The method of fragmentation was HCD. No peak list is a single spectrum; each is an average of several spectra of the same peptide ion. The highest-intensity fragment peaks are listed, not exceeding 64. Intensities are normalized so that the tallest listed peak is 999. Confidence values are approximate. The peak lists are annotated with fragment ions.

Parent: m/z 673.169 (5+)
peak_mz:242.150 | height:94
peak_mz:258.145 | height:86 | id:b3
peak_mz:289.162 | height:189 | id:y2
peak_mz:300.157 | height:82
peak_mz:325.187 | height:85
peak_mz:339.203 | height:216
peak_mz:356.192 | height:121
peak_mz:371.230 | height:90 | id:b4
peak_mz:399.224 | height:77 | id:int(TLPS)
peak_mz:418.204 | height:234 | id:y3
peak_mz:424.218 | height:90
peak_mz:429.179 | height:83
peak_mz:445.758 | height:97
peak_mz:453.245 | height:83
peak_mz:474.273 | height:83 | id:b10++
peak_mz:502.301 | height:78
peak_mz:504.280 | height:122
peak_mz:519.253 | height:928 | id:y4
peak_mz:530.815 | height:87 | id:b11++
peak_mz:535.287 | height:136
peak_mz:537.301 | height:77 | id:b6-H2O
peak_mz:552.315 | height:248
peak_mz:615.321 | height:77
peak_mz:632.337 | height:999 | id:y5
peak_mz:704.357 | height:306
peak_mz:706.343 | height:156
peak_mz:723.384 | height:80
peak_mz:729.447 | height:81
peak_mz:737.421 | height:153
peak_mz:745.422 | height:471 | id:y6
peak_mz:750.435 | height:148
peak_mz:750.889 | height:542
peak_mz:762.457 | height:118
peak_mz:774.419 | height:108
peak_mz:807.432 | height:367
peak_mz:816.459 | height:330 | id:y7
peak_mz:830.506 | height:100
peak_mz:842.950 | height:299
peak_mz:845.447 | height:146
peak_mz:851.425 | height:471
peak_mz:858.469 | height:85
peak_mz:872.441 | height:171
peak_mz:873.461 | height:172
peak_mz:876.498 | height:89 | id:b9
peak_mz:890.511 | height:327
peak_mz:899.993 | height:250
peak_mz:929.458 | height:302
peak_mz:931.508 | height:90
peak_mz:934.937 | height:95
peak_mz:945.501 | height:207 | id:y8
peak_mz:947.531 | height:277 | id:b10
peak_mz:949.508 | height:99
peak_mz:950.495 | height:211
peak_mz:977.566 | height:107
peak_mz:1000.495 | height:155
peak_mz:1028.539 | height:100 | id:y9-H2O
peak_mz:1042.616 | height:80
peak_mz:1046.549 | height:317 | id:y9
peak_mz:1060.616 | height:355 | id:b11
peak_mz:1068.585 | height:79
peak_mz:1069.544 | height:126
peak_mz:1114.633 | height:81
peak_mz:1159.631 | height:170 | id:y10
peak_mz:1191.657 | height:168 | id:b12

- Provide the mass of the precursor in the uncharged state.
  3360.809 Da, obtained as 5 × (m/z − 1.00728).

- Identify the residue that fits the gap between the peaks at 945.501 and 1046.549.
  A difference of 101.048 is observed; it matches threonine (T), residue mass 101.048.

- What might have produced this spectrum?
  * VGTLPSHLAALMQTNINVQTLLTEAILTENR (confidence 99%)

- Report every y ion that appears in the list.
  y2, y3, y4, y5, y6, y7, y8, y9 and y10.

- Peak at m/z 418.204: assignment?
  What appears at m/z 418.204 is y3, namely the last 3 residues (ENR), charge 1+.

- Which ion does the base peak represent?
  mz=632.337; ion=y5; description=the last 5 residues (LTENR), charge 1+

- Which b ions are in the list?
  b3, b4, b9, b10, b11 and b12.